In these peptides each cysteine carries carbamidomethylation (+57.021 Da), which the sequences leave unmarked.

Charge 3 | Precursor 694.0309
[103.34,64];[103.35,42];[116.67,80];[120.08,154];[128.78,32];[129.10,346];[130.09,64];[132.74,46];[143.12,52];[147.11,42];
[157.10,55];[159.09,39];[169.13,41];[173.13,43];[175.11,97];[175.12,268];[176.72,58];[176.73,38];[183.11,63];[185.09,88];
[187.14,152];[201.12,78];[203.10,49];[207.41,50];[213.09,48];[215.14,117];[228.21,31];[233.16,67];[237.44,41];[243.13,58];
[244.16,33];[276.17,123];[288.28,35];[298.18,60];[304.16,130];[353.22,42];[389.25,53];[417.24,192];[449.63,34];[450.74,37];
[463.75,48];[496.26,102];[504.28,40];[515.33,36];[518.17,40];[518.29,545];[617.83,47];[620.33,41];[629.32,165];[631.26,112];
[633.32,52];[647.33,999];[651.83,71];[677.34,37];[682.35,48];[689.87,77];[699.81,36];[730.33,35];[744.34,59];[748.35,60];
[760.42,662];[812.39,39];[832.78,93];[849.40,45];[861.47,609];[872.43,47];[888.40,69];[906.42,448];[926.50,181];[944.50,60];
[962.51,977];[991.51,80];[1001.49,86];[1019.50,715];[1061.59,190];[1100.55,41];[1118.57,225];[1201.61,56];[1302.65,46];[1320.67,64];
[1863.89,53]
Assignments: 175.12 is y1 +R, 304.16 is y2 +E, 417.24 is y3 +L, 518.29 is y4 +T, 647.33 is y5 +E, 760.42 is y6 +L, 861.47 is y7 +T, 962.51 is y8 +T, 1061.59 is y9 +V, 276.17 is b2 +FK, 389.25 is b3 +I, 504.28 is b4 +D, 633.32 is b5 +Q(+0.98), 748.35 is b6 +D, 849.40 is b7 +T, 906.42 is b8 +G, 1019.50 is b9 +L, 1118.57 is b10 +V, 1320.67 is b12 +TT, 629.32 is y5-H2O, 944.50 is y8-H2O, 888.40 is b8-H2O, 1001.49 is b9-H2O, 1100.55 is b10-H2O, 1201.61 is b11-H2O, 1302.65 is b12-H2O, 651.83 is b12-H2O²⁺, 991.51 is a9, 173.13 is internal-VT-CO, 175.11 is internal-TT-CO, 183.11 is internal-VT-H2O, 185.09 is internal-TT-H2O, 187.14 is internal-TL-CO, 201.12 is internal-VT, 203.10 is internal-TT, 215.14 is internal-TL, 243.13 is internal-LE, 120.08 is Imm-F
Sequence: FKIDQ(+0.98)DTGLVTTLETLER
How sure: very high, 98%
Runners-up: nothing close
PTMs: deamidation on Q5
Molecular formula: C91H150N22O33
Error: -1.3 ppm
Matched intensity: 75%
Bond coverage: 16 of 17
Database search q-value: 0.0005
Protein match: Protocadherin Fat 4 (FAT4, A0A2B4T2G2)
Residues: 2892-2909
Measured neutral mass: 2079.071 Da

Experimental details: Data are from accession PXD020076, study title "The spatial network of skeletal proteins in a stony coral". Taxon: Stylophora pistillata. The sample: material: skeleton (cleaned skeletal powder); treatment: BS3 cross-linking; extract: EDTA-soluble skeletal organic matrix. Proteins were subjected to digestion with trypsin. The instrument in this experiment was Q Exactive HF.